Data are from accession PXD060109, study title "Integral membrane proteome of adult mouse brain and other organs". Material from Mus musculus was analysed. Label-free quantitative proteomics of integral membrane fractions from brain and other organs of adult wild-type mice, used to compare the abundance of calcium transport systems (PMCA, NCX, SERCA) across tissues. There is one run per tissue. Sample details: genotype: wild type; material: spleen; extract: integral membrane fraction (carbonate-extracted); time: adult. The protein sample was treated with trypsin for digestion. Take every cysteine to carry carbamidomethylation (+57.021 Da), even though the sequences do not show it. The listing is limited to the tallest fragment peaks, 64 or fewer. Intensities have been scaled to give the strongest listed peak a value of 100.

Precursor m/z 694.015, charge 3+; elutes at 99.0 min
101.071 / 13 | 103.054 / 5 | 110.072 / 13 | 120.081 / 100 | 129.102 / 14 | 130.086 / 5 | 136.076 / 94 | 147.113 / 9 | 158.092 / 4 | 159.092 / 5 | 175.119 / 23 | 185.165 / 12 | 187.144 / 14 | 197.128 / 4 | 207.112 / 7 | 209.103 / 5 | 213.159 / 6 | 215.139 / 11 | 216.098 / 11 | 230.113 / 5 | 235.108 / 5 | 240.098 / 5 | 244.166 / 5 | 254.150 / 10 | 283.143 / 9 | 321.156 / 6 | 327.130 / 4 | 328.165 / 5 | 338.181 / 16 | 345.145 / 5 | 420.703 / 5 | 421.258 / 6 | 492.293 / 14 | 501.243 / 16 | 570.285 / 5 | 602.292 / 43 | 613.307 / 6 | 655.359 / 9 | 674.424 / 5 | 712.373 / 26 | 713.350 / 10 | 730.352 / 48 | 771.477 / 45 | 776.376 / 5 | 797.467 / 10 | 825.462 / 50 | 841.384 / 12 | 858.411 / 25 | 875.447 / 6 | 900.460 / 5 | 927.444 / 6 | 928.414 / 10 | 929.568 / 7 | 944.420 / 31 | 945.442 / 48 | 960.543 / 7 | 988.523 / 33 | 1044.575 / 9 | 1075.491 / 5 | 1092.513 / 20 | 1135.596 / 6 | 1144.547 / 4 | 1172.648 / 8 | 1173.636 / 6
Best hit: LVAHAYGLYFSQQTYYR 0.99
PTMs: none; Elemental formula: C99H138N24O26; Calculated monoisotopic mass: 2079.0214 Da; Explained intensity: 73%; Bond coverage: 14 of 16; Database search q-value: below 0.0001; Neutral mass: 2079.023 Da
Assigned peaks: y(1)+ at 175.119; y(2)+ at 338.181; y(3)+ at 501.243; y(4)+ at 602.292; y(5)+ at 730.352; y(6)+ at 858.411; y(7)+ at 945.442; y(8)+ at 1092.513; y(11)++ at 713.350; b(2)+ at 213.159; b(4)+ at 421.258; b(5)+ at 492.293; b(6)+ at 655.359; b(7)+ at 712.373; b(8)+ at 825.462; b(9)+ at 988.523; b(10)+ at 1135.596; y(1)-NH3+ at 158.092; y(2)-NH3+ at 321.156; y(6)-NH3+ at 841.384; y(6)-H2O++ at 420.703; y(7)-H2O+ at 927.444; y(7)-NH3+ at 928.414; y(8)-NH3+ at 1075.491; a(2)+ at 185.165; a(8)+ at 797.467; int(AY-CO) at 207.112; int(AH) at 209.103; int(SQ) at 216.098; int(QT) at 230.113; int(AY) at 235.108; immonium Q at 101.071; immonium H at 110.072; immonium F at 120.081; immonium Y at 136.076